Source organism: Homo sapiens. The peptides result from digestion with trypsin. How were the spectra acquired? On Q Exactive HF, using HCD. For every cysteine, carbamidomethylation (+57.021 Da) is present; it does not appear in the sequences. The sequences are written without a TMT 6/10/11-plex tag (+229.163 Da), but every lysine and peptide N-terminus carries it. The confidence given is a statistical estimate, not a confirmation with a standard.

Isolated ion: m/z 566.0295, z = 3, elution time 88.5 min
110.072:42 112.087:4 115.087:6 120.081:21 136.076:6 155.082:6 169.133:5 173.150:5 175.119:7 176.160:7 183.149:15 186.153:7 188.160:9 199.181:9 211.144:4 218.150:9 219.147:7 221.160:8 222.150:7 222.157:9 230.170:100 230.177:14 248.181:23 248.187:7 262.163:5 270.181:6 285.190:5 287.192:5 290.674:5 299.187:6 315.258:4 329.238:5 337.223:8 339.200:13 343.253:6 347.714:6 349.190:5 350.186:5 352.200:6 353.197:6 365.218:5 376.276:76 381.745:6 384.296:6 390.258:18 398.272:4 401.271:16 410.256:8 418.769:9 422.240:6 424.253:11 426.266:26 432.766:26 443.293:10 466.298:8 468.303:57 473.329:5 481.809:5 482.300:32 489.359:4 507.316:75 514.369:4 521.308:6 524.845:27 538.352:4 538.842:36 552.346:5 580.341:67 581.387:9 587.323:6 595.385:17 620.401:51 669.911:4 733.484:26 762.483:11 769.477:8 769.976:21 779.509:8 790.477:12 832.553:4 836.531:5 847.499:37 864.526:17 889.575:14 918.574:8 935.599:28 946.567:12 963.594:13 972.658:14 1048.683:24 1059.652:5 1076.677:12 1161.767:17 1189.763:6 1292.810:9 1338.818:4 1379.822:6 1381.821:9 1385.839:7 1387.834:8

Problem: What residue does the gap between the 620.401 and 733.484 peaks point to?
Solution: Between the peaks lies a gap of 113.083, matching leucine or isoleucine (L/I), for which the residue mass is 113.084.

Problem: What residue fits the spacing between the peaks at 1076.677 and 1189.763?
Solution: With a residue mass of 113.084, leucine or isoleucine (L/I) matches the gap of 113.086.

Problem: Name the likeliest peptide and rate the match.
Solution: GRPGPIGVLLMK
How sure: confident, 99%

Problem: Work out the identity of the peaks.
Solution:
  112.087 Imm-R-NH3
  155.082 int(PG)
  183.149 int(PI-CO)
  211.144 int(PI)
  222.150 b2^2
  230.170 whole tag
  262.163 b3-NH3^2
  270.181 int(IGV)
  287.192 b1
  290.674 b4-NH3^2
  299.187 b4^2
  339.200 b5-NH3^2
  347.714 b5^2
  365.218 int(PGPI)
  376.276 y1
  422.240 int(PGPIG)
  424.253 b7-NH3^2
  426.266 b2-NH3
  432.766 b7^2
  443.293 b2
  482.300 b8^2
  507.316 y2
  521.308 int(PGPIGV)
  538.842 b9^2
  580.341 b4-NH3
  595.385 b10^2
  620.401 y3
  733.484 y4
  790.477 b6-NH3
  832.553 y5
  836.531 a7
  847.499 b7-NH3
  864.526 b7
  889.575 y6
  935.599 a8
  946.567 b8-NH3
  963.594 b8
  1048.683 a9
  1059.652 b9-NH3
  1076.677 b9
  1161.767 a10
  1189.763 b10

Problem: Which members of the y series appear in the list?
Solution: y1, y2, y3, y4, y5 and y6.